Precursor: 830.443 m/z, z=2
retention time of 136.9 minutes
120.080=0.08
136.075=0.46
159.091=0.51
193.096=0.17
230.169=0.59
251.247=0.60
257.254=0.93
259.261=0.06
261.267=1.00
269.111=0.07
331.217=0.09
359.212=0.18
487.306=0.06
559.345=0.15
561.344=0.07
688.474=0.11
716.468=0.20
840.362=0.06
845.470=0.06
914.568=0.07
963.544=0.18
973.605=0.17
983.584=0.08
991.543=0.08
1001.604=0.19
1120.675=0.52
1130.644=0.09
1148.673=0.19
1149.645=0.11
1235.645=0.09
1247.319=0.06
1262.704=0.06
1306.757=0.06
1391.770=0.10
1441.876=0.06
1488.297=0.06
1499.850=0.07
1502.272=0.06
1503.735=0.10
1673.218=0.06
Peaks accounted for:
269.11 y2
359.21 b1
716.47 b2
914.57 b4
1001.60 b5
1148.67 b6
1391.77 b8
983.58 b5-H2O
1130.64 b6-H2O
331.22 a1
688.47 a2
973.61 a5
1120.68 a6
120.08 immonium F
136.08 immonium Y
159.09 immonium W
230.17 cleaved tag
First choice: (+229.16)-EK(+229.16)PTSFWGYS
Confidence: 0.99
Other possibilities: none close
Modifications: a TMT 6/10/11-plex tag on the N-terminus and a TMT 6/10/11-plex tag on K2
Chemical formula: C73[13C]8H116N14[15N]2O21
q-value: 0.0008
Species: Mytilus galloprovincialis
Order not shown by the fragments: P3-T4, W7-G8, Y9-S10

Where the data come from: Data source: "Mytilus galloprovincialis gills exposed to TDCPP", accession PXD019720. The sample originates from Mytilus galloprovincialis. Recorded for this sample: run type: fraction series; material: gills; mixed conditions: control, solvent control (acetone) and TDCPP 10 µg/L at 7 and 28 days; extract: high pH reversed-phase peptide fraction; fraction: fraction 6. Enzyme used for proteolysis: trypsin. The instrument in this experiment was LTQ Orbitrap Elite.